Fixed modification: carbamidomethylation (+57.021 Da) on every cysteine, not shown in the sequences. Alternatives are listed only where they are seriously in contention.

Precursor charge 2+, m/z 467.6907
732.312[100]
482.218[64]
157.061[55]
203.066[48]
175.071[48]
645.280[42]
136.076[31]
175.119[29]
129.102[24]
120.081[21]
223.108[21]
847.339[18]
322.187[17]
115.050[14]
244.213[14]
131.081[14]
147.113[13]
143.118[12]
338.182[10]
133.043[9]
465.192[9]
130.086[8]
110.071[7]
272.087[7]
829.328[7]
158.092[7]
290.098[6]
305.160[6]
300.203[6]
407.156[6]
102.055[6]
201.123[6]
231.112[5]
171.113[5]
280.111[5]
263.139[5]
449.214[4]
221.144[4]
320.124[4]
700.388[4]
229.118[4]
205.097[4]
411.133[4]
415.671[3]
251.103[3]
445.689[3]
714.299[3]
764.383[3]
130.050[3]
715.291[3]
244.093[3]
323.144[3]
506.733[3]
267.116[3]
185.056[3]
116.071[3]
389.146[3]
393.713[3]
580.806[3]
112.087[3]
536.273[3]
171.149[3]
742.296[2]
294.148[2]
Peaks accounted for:
175.12 → y1
322.19 → y2
482.22 → y3
645.28 → y4
323.14 → y4++
732.31 → y5
847.34 → y6
203.07 → b2
290.10 → b3
158.09 → y1-NH3
305.16 → y2-NH3
465.19 → y3-NH3
714.30 → y5-H2O
715.29 → y5-NH3
829.33 → y6-H2O
185.06 → b2-H2O
272.09 → b3-H2O
175.07 → a2
223.11 → int. SY-CO
251.10 → int. SY
411.13 → int. SYC
112.09 → Imm-R-NH3
120.08 → Imm-F
133.04 → Imm-C(cam)
136.08 → Imm-Y
ID: SDSYCFR (very strong, 99%)
PTMs: only the fixed ones
Elemental formula: C39H55N11O14S
Calculated mass: 933.3651 Da
Mass error: +1.9 ppm
Bonds covered: 6 of 6
From protein: Tyrosine kinase, putative (EHI_138750, C4M4I1)
Location: 298-304
Taxon: Entamoeba histolytica
Order taken from the database: none

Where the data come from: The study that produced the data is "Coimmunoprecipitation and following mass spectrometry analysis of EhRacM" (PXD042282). Species of origin: Entamoeba histolytica HM-1:IMSS. Conditions of this sample: strain: HM-1:IMSS; material: trophozoites; genotype: empty vector (pEhEx-HA mock); treatment: DSP crosslinking; medium: BIS medium; extract: anti-HA co-immunoprecipitation eluate. The peptides come from proteins digested with trypsin. Which instrument? Orbitrap Fusion Lumos.